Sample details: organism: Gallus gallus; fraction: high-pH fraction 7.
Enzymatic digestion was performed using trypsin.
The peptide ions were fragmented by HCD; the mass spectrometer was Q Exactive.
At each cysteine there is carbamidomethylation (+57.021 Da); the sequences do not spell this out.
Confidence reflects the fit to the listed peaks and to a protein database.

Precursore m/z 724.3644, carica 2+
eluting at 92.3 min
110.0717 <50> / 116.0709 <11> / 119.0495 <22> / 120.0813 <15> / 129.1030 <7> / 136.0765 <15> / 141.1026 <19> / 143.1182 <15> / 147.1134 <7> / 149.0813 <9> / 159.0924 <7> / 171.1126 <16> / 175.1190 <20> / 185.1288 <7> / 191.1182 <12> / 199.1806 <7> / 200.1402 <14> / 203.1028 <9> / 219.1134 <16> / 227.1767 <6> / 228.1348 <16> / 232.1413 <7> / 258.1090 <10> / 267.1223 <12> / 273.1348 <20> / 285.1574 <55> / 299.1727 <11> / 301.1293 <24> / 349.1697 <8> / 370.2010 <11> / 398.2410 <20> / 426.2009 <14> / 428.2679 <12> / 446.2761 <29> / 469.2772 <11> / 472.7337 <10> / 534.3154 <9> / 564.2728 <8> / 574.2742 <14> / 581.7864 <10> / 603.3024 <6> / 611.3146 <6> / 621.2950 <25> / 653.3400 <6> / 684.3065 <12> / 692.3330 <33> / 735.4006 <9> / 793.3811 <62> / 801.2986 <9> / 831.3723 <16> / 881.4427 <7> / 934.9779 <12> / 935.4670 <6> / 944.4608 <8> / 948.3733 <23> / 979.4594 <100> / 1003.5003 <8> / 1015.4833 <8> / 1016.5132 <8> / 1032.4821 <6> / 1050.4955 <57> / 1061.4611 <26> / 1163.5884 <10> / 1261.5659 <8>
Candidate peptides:
1) AVNLAWTAGSNSTR 0.99
PTMs: none; Calculated mass: 1446.7215 Da; Intensity explained: 46%; Bond coverage: 9 of 13; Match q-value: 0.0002; Peptide ends: one end was not made by the enzyme; Order not fixed by the main ion series: A1-V2, S10-T13
Labelled peaks: 175.12 is y1, 564.27 is y5, 621.30 is y6, 692.33 is y7, 793.38 is y8, 979.46 is y9, 1050.50 is y10, 1163.59 is y11, 171.11 is b2, 285.16 is b3, 398.24 is b4, 469.28 is b5, 1032.48 is y10-H2O, 143.12 is a2, 185.13 is LA internal, 200.14 is NL-CO internal, 228.13 is NL internal, 299.17 is NLA internal, 159.09 is immonium W